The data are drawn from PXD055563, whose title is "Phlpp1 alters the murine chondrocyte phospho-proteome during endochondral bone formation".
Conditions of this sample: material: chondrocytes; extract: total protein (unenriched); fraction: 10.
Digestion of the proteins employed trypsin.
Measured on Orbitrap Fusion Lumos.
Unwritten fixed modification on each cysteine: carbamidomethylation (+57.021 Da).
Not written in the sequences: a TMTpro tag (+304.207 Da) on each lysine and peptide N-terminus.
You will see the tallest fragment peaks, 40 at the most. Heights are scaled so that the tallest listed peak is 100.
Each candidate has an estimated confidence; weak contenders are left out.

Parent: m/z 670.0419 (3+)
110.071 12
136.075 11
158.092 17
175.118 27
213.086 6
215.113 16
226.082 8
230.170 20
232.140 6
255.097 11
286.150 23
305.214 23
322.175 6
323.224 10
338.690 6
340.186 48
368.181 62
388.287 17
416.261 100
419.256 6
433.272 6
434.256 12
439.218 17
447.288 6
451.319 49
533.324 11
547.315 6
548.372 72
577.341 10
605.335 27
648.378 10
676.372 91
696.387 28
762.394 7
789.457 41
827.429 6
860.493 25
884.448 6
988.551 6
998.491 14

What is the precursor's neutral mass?
The expression (m/z − 1.00728) × 3 evaluates to 2007.104 Da.

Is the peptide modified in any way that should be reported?
No, there is none to report.

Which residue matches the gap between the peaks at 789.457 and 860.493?
The two peaks differ by 71.036; this matches alanine (A), residue mass 71.037.

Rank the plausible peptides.
GGWALAQTENQPK
Match confidence: 0.99

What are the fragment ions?
- 676.37: b(4)
- 548.37: y(2)
- 451.32: y(1)
- 789.46: b(5)
- 605.34: b(3)
- 860.49: b(6)
- 305.21: tag ion
- 648.38: a(4)
- 577.34: a(3)
- 419.26: b(2)
- 988.55: b(7)